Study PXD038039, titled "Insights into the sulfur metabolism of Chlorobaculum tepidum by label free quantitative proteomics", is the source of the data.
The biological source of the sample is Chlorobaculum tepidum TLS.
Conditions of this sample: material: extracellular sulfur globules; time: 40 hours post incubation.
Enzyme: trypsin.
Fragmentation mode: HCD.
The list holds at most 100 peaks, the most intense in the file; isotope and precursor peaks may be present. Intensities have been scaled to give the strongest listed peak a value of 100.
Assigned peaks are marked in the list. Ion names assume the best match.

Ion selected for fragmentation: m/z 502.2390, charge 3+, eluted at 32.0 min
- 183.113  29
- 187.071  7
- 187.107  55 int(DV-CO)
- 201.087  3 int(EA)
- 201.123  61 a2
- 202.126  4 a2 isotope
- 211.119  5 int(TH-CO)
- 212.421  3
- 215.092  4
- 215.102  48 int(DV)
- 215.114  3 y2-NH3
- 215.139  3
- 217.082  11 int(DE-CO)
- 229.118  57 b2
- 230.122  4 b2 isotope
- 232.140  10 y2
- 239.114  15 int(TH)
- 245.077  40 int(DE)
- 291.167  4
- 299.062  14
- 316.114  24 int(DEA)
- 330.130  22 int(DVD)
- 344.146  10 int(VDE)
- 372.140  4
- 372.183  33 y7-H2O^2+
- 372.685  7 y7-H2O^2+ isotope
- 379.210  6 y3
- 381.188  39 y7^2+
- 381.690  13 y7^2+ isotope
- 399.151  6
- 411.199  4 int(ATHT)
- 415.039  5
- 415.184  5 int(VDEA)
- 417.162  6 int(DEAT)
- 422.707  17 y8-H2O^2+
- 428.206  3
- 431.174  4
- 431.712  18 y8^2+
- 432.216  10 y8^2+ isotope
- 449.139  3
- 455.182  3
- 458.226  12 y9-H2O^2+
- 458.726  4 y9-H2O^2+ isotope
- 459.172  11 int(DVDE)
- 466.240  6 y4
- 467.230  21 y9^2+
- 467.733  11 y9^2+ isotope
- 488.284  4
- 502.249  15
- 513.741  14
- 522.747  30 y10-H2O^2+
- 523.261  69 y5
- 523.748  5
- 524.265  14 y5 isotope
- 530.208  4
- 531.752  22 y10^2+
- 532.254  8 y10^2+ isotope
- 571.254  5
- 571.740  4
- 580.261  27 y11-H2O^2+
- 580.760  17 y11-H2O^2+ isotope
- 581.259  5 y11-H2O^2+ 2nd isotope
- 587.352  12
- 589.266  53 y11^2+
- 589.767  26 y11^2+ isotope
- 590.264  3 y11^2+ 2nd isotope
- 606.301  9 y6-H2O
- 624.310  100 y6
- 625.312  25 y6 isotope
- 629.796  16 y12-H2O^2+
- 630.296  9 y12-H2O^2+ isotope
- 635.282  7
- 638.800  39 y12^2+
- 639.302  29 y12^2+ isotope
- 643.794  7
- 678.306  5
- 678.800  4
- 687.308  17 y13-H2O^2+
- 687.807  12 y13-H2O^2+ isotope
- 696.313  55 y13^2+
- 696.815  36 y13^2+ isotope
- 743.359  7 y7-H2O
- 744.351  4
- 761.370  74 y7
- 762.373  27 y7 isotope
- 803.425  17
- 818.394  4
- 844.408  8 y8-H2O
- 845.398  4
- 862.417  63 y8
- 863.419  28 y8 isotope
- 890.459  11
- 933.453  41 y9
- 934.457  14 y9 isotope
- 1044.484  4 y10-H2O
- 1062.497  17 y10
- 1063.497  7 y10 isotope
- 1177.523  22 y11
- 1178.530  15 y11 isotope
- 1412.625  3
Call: IDVDEATHTGSFGR (confident)
Mods: none | Elemental formula: C63H97N19O24 | Theoretical neutral mass: 1503.6954 Da | Intensity explained: 88% | Bonds covered: 12 of 13 | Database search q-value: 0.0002 | Organism: Chlorobaculum tepidum | Order not fixed by the main ion series: G13-R14